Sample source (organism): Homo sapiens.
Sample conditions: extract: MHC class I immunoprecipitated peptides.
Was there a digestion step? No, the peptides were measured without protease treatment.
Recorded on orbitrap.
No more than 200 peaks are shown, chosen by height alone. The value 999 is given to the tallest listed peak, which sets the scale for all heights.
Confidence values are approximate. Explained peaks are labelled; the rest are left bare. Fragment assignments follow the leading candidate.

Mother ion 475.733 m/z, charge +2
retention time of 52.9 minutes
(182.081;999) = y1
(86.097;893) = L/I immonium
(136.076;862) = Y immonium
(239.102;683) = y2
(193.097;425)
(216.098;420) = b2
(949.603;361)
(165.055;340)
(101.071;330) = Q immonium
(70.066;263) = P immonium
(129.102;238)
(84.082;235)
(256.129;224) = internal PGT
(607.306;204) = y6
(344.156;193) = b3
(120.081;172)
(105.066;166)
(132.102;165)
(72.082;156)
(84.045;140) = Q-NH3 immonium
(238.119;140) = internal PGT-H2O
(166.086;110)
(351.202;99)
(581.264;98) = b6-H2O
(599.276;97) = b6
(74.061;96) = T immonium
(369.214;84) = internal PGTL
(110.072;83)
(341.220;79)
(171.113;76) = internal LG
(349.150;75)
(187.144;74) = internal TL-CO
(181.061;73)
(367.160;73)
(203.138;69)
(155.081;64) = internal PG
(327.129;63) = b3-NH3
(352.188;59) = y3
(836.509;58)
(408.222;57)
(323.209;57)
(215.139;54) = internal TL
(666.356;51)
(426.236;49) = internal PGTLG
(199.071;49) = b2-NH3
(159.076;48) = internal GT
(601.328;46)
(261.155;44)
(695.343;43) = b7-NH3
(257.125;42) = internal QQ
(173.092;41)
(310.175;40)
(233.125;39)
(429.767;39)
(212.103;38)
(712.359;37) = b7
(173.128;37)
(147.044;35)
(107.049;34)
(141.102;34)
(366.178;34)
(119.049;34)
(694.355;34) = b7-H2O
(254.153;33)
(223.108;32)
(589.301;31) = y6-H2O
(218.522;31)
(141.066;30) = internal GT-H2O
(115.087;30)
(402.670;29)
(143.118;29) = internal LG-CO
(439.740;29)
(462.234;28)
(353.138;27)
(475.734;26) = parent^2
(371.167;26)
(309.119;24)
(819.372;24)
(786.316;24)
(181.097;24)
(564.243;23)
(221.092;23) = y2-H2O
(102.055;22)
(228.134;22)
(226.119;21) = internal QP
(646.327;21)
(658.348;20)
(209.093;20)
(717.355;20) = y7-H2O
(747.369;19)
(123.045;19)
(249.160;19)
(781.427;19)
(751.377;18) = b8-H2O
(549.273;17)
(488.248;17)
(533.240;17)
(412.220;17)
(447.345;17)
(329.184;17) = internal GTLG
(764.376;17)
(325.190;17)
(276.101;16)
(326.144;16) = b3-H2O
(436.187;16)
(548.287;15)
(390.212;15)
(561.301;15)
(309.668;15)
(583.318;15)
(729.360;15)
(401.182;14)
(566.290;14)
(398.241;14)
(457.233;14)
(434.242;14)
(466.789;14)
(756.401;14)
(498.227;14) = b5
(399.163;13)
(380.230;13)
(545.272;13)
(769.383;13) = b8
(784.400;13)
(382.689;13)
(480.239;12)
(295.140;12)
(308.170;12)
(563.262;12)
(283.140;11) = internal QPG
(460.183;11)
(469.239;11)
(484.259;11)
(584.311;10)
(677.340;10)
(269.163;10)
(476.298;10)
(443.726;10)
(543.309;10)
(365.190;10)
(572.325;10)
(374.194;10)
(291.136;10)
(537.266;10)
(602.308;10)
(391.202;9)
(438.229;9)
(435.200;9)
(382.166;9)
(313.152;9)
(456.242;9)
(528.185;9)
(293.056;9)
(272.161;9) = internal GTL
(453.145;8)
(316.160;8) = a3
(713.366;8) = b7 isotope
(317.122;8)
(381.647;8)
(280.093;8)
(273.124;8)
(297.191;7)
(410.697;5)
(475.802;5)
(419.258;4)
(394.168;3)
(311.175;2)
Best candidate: SQQPGTLGY 99%
Mods: none; Theoretical neutral mass: 949.4505 Da; Source protein: Neuronal PAS domain-containing protein 2 (NPAS2, Q99743); Position in protein: 785-793; Protein's organism: Homo sapiens; Order not shown by the fragments: S1-Q2, P4-G5